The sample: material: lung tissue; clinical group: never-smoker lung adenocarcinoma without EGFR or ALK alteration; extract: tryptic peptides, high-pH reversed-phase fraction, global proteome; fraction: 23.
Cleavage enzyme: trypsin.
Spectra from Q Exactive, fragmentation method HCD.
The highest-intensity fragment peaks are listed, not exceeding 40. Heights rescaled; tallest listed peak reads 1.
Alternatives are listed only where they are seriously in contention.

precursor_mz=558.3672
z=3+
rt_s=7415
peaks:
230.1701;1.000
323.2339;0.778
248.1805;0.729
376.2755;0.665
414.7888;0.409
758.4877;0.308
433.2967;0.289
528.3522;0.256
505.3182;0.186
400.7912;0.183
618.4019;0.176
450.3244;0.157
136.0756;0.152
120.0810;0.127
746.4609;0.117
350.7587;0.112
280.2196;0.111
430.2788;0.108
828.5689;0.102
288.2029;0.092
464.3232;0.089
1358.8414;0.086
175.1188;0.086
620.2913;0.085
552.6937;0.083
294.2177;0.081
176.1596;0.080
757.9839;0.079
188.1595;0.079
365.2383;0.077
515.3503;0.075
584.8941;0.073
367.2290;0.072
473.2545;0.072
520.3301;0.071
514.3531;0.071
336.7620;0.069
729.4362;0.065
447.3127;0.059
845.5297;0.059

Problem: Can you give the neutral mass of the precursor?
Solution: 1672.080 Da = 3 × (m/z − 1.00728).

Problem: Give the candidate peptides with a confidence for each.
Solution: (+229.16)-K(+229.16)LQVQLEK(+229.16) (high, 99%)

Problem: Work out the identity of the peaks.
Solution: y1 +K(+229.16) = 376.2755, y2 +E = 505.3182, y3 +L = 618.4019, y4 +Q = 746.4609, y5 +V = 845.5297, b1++ +(+229.16)-K(+229.16) = 294.2177, b2++ +L = 350.7587, b3 +Q = 828.5689, b3++ = 414.7888, b4++ +V = 464.3232, b5++ +Q = 528.3522, b6++ +L = 584.8941, y4-NH3 = 729.4362, precursor-NH3+++ = 552.6937, intact tag = 230.1701

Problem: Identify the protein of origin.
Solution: Unconventional myosin-Vb (MYO5B, Q9ULV0), residues 1162 to 1169.

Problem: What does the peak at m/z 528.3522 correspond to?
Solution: Ion b5++ is the peak at m/z 528.3522: the first 5 residues (KLQVQ), charge 2+.